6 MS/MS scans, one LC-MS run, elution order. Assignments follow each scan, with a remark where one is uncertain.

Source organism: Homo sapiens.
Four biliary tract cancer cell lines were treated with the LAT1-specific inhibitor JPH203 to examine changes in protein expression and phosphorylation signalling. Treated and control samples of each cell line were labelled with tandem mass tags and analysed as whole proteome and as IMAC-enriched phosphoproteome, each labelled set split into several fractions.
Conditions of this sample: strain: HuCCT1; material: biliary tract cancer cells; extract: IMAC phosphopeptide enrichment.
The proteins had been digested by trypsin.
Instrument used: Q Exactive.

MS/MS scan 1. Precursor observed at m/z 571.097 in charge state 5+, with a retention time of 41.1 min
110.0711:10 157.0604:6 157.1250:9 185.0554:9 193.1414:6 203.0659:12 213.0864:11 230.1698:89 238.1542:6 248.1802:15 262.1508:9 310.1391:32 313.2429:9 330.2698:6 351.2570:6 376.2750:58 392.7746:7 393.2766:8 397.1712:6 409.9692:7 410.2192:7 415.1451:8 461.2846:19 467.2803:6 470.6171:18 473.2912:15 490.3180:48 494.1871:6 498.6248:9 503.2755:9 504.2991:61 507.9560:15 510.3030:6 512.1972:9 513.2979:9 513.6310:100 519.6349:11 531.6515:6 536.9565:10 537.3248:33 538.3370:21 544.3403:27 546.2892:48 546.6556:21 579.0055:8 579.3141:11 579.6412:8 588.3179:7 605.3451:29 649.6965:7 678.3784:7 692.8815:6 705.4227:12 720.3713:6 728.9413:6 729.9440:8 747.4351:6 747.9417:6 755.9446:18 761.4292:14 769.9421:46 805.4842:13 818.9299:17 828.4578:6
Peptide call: (+229.16)-K(+229.16)RPS(+79.97)RSQEEVPPDSDDNK(+229.16) (confidence 45%); (+229.16)-K(+229.16)RPSRS(+79.97)QEEVPPDSDDNK(+229.16) (confidence 45%)
The doubt is over which residue is modified.
Fragment ions (best match):
m/z 230.17: whole tag
m/z 310.14: internal PPD
m/z 376.28: y1
m/z 397.17: internal PPDS
m/z 415.15: internal PDSD
m/z 473.29: y2-17
m/z 490.32: y2
m/z 503.28: b8^3+
m/z 512.20: internal PPDSD
m/z 546.29: b9^3+
m/z 579.31: b10^3+
m/z 588.32: y3-17
m/z 605.35: y3
m/z 705.42: b8-98^2+
m/z 720.37: y4
m/z 769.94: b9-98^2+
m/z 818.93: b9^2+

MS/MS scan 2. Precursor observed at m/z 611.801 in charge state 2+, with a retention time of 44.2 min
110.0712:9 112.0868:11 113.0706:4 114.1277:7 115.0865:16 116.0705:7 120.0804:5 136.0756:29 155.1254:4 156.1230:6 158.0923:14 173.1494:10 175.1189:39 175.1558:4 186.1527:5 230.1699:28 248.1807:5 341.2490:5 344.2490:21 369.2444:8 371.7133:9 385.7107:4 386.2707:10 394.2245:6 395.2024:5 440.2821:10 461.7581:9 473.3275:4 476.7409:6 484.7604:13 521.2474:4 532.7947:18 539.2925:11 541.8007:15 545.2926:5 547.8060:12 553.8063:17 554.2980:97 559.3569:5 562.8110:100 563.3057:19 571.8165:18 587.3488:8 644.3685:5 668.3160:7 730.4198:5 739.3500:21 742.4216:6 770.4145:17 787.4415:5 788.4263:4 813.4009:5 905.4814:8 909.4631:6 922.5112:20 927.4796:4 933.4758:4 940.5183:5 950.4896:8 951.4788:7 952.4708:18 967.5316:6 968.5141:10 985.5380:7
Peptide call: (+229.16)-RAFGS(+79.97)GYR (confidence 99%)
Mods: a TMT 6/10/11-plex tag on the N-terminus and phosphorylation on S5
Share of listed intensity explained: 39%
Fragment ions:
m/z 112.09: immonium R-17
m/z 120.08: immonium F
m/z 136.08: immonium Y
m/z 158.09: y1-17
m/z 175.12: y1
m/z 230.17: whole tag
m/z 386.27: b1
m/z 394.22: b6-98^2+
m/z 395.20: y3
m/z 440.28: b2-17
m/z 521.25: y5-98
m/z 562.81: precursor-98^2+
m/z 587.35: b3-17
m/z 644.37: b4-17
m/z 668.32: y6-98
m/z 730.42: b5-98
m/z 739.35: y7-98
m/z 787.44: b6-98
m/z 950.49: b7-98

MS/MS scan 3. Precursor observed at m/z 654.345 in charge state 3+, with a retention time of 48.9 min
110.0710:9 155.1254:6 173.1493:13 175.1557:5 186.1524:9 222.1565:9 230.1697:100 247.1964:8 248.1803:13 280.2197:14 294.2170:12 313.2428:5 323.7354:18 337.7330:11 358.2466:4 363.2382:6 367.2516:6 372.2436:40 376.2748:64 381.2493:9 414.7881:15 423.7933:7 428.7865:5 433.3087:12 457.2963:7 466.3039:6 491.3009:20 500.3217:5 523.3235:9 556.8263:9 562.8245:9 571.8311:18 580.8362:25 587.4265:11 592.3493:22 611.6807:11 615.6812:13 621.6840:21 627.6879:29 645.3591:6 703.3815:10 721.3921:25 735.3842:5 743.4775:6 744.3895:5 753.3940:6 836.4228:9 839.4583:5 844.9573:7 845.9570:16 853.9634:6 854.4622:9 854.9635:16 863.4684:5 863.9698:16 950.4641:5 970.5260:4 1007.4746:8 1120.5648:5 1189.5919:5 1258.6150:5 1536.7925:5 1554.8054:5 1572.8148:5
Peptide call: (+229.16)-K(+229.16)SS(+79.97)LGNDETDK(+229.16) (confidence 98%)
Mods: a TMT 6/10/11-plex tag on the N-terminus, a TMT 6/10/11-plex tag on K1, phosphorylation on S3 and a TMT 6/10/11-plex tag on K11
Share of listed intensity explained: 50%
Fragment ions:
m/z 230.17: whole tag
m/z 294.22: b1^2+
m/z 337.73: b2^2+
m/z 372.24: b3-98^2+
m/z 376.27: y1
m/z 428.79: b4-98^2+
m/z 457.30: b5-98^2+
m/z 491.30: y2
m/z 571.83: b7-98^2+
m/z 587.43: b1
m/z 592.35: y3
m/z 621.68: precursor-98^3+
m/z 703.38: y4-18
m/z 721.39: y4
m/z 743.48: b3-98
m/z 744.39: b10-98^2+
m/z 836.42: y5
m/z 950.46: y6
m/z 1007.47: y7
m/z 1120.56: y8
m/z 1189.59: y9-98

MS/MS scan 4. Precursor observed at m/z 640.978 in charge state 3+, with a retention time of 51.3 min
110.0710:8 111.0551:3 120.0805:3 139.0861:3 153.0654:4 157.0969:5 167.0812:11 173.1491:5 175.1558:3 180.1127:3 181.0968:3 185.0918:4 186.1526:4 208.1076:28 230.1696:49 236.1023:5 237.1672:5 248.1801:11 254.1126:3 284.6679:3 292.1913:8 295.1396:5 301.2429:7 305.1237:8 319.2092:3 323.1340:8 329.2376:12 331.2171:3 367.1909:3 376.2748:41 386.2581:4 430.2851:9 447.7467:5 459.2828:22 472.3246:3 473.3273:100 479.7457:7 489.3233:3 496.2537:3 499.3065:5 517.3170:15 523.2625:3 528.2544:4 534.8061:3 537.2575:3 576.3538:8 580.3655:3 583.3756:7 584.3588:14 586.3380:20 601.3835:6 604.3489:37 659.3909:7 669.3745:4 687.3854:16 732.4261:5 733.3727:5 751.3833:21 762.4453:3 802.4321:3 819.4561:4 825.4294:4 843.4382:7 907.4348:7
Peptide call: (+229.16)-VTSSM(+15.99)SS(+79.97)PSMQPK(+229.16) (confidence 85%); (+229.16)-VTSSM(+15.99)S(+79.97)SPSMQPK(+229.16) (confidence 10%)
The doubt is over which residue is modified.
Mods: a TMT 6/10/11-plex tag on the N-terminus, oxidation on M5, phosphorylation on S7 and a TMT 6/10/11-plex tag on K13
Share of listed intensity explained: 67%
Fragment ions (best match):
m/z 157.10: internal PS-28
m/z 167.08: internal PS-18
m/z 185.09: internal PS
m/z 230.17: whole tag
m/z 237.17: y2^2+
m/z 301.24: a1
m/z 329.24: b1
m/z 376.27: y1
m/z 430.29: b2
m/z 473.33: y2
m/z 489.32: a3
m/z 499.31: b3-18
m/z 517.32: b3
m/z 576.35: a4
m/z 583.38: y3-18
m/z 584.36: y3-17
m/z 586.34: b4-18
m/z 601.38: y3
m/z 604.35: b4
m/z 687.39: b5-64
m/z 732.43: y4
m/z 733.37: b5-18
m/z 751.38: b5
m/z 802.43: y5-17
m/z 819.46: y5
m/z 907.43: b7-98

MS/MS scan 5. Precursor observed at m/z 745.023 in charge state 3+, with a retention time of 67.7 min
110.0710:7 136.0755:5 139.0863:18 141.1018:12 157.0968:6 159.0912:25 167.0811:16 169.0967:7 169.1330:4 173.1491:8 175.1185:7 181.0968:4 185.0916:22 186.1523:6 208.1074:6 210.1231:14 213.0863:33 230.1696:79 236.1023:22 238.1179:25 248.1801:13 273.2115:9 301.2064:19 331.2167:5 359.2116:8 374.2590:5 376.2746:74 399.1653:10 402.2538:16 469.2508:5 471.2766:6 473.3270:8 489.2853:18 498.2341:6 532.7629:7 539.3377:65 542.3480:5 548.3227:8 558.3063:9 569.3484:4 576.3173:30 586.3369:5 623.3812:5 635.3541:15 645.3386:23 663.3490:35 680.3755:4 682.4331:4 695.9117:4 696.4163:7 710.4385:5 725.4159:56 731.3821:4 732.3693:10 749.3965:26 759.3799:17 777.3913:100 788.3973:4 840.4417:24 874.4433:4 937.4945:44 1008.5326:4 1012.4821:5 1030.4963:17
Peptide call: (+229.16)-ATSSSNPSS(+79.97)PAPDWYK(+229.16) (confidence 80%); (+229.16)-ATSSSNPS(+79.97)SPAPDWYK(+229.16) (confidence 15%)
The doubt is over which residue is modified.
Fragment ions (best match):
m/z 136.08: immonium Y
m/z 141.10: internal PA-28
m/z 157.10: internal PS-28
m/z 159.09: immonium W
m/z 167.08: internal PS-18
m/z 169.10: internal PA
m/z 185.09: internal PS
m/z 213.09: internal PD
m/z 230.17: whole tag
m/z 273.21: a1
m/z 301.21: b1
m/z 374.26: a2
m/z 376.27: y1
m/z 399.17: internal PDW
m/z 402.25: b2
m/z 469.25: y5^2+
m/z 471.28: b3-18
m/z 489.29: b3
m/z 539.34: y2
m/z 548.32: a4
m/z 558.31: b4-18
m/z 576.32: b4
m/z 635.35: a5
m/z 645.34: b5-18
m/z 663.35: b5
m/z 725.42: y3
m/z 749.40: a6
m/z 759.38: b6-18
m/z 777.39: b6
m/z 840.44: y4
m/z 874.44: b7
m/z 937.49: y5
m/z 1008.53: y6
m/z 1030.50: b9-98

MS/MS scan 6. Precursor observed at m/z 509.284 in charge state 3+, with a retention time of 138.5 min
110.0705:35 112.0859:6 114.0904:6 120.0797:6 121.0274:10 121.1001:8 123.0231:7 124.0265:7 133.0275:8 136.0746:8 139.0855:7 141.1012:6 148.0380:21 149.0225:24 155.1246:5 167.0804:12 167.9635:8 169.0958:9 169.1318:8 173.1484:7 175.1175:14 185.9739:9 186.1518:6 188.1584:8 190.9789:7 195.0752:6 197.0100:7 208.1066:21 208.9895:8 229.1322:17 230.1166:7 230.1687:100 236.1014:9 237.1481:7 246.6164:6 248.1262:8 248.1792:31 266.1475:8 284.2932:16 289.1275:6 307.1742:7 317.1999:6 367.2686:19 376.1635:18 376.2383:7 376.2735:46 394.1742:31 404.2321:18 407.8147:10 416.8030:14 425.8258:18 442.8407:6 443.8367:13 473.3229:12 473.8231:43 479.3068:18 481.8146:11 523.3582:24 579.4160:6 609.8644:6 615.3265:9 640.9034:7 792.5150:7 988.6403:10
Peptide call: (+42.01)-SSS(+79.97)PVNVK(+229.16)K(+229.16) (confidence 70%); (+42.01)-SS(+79.97)SPVNVK(+229.16)K(+229.16) (confidence 15%); (+42.01)-S(+79.97)SSPVNVK(+229.16)K(+229.16) (confidence 10%)
The doubt is over which residue is modified.
Fragment ions (best match):
m/z 230.17: whole tag
m/z 367.27: y2^2+
m/z 376.27: y1
m/z 416.80: y3^2+
m/z 473.82: y4^2+
m/z 523.36: y5^2+